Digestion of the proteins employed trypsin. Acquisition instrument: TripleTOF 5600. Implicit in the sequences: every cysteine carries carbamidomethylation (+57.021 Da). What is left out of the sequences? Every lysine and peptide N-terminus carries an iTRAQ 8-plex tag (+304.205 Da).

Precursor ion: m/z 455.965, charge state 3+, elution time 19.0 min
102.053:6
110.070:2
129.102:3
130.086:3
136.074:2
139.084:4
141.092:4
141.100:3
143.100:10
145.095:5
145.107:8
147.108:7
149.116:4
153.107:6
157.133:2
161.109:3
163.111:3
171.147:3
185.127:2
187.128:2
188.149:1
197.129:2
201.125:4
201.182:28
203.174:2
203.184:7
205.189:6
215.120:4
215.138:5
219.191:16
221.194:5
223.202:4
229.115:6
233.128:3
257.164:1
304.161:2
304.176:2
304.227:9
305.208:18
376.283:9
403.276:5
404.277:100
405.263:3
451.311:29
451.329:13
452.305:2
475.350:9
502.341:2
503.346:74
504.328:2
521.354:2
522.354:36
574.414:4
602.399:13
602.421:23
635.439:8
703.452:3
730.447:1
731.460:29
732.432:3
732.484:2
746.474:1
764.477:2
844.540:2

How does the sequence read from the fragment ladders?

Precursor m/z 455.965 at 3+ works out to 1364.873 Da neutral mass.

y ions, from the C-terminus, starting at water plus a proton (19.018):
y1 451.311: +432.293 = K(+304.21)
y2 522.354: +71.043 = A
y3 635.439: +113.085 = L/I
y4 764.477: +129.038 = E
Last y ion to MH+: 601.40 = a gap, not read here

In the b series, reading runs from the N-terminus and begins at a proton (1.007):
b1 404.277: +403.270 = V with the terminal +304.21
b2 503.346: +99.069 = V
b3 602.421: +99.075 = V
b4 731.460: +129.039 = E
b5 844.540: +113.080 = L/I
Difference between MH+ less water and the last b ion: 503.33 = maybe A + K(+304.21); order not shown

With a calculated mass of 1364.885 Da, VVVELAK is the matched peptide. The ladders do not distinguish L from I.

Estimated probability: 98%
Explained peaks: 451.311: y(1), 522.354: y(2), 635.439: y(3), 764.477: y(4), 404.277: b(1), 503.346: b(2), 602.421: b(3), 731.460: b(4), 844.540: b(5), 746.474: y(4)-H2O, 376.283: a(1), 475.350: a(2), 574.414: a(3), 157.133: LA-CO internal, 185.127: LA internal, 229.115: VE internal, 102.053: Imm-E